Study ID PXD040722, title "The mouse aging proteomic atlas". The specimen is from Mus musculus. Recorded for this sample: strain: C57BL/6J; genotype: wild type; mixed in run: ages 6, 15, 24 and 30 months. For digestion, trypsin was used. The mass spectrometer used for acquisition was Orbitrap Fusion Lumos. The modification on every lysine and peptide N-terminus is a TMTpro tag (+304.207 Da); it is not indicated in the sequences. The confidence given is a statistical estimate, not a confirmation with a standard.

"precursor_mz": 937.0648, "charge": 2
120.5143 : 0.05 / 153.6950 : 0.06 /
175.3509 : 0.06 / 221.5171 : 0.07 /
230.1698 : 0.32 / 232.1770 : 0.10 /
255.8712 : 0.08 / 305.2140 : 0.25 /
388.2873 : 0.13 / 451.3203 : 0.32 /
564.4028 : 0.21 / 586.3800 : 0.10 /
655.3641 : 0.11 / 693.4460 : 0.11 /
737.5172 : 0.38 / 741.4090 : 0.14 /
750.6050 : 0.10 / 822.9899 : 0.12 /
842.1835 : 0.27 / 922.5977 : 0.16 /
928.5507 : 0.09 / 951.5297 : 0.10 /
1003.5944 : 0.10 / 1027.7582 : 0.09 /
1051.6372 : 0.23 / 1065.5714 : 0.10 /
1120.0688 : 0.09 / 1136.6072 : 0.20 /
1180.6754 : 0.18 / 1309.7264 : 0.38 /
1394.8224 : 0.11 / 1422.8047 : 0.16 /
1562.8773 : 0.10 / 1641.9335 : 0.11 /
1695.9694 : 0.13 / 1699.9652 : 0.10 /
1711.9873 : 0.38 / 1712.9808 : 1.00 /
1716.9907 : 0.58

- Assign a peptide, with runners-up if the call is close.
  KANEEELK (prob. 0.99)

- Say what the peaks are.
  y1 451.3203
y2 564.4028
y3 693.4460
y5 951.5297
y6 1065.5714
y7 1136.6072
b1 737.5172
b3 922.5977
b4 1051.6372
b5 1180.6754
b6 1309.7264
b6++ 655.3641
b7 1422.8047
p-NH3++ 928.5507
intact tag 305.2140

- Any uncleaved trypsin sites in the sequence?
  The sequence shows 1: after K1.

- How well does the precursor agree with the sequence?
  Theory gives m/z 937.0642; the error is then +0.7 ppm.

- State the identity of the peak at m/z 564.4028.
  At m/z 564.4028 the ion is y2, which denotes the last 2 residues (LK), charge 1+.